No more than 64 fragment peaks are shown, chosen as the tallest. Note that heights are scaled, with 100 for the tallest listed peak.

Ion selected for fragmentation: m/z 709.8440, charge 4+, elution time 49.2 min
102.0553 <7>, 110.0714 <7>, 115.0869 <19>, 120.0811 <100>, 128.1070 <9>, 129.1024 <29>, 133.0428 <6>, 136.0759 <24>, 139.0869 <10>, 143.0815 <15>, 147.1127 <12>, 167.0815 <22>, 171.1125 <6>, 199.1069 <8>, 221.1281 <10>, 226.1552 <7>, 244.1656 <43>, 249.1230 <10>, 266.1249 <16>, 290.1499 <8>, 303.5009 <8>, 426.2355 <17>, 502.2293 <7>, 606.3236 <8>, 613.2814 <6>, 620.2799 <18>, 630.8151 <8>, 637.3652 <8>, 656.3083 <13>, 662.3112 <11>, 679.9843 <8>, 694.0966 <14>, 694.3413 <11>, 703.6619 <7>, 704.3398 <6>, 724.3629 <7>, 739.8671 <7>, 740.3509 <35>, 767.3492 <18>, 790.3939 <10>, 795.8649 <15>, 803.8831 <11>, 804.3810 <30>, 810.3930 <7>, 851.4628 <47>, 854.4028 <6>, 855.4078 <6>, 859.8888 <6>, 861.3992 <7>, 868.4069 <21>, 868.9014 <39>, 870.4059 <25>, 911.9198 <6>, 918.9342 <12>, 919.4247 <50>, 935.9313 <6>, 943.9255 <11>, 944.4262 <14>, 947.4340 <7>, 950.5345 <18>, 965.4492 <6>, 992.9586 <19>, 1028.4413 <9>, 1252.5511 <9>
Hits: none found
Precursor neutral mass: 2835.347 Da

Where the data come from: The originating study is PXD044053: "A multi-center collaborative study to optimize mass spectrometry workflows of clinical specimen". Species sampled: Homo sapiens. Cleaved with trypsin. Method used for fragmentation: HCD.